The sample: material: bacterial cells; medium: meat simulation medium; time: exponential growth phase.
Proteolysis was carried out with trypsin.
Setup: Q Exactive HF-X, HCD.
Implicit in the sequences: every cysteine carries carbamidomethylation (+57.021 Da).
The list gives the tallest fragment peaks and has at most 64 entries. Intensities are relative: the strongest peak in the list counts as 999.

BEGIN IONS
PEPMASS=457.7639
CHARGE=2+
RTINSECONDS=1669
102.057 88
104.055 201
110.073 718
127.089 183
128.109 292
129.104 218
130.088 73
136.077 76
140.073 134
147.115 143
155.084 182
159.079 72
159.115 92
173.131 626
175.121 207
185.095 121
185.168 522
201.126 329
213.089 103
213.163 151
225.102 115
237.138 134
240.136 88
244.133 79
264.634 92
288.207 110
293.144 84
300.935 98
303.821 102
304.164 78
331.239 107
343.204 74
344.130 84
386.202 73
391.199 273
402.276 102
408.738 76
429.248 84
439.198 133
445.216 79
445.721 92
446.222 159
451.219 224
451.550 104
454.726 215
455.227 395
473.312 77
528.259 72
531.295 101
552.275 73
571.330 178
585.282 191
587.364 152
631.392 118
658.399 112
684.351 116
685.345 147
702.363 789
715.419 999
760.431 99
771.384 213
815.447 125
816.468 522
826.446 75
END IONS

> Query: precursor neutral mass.
Using (m/z − 1.00728) × 2, the mass is 913.513 Da.

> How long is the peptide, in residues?
Its length is 9 residues.

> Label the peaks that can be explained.
102.057 (imm E), 175.121 (y1), 185.168 (a2), 213.163 (b2), 304.164 (y2), 531.295 (y5), 684.351 (y7-H2O), 702.363 (y7), 815.447 (y8)

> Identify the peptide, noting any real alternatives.
- VLGNGAVER [99%]

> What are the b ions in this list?
b2.

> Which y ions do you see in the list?
y1, y2, y5, y7 and y8.

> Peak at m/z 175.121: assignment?
Ion y1 is the peak at m/z 175.121: the last residue (R), charge 1+.

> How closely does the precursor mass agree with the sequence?
Against the calculated m/z of 457.7563, the error is +16.5 ppm.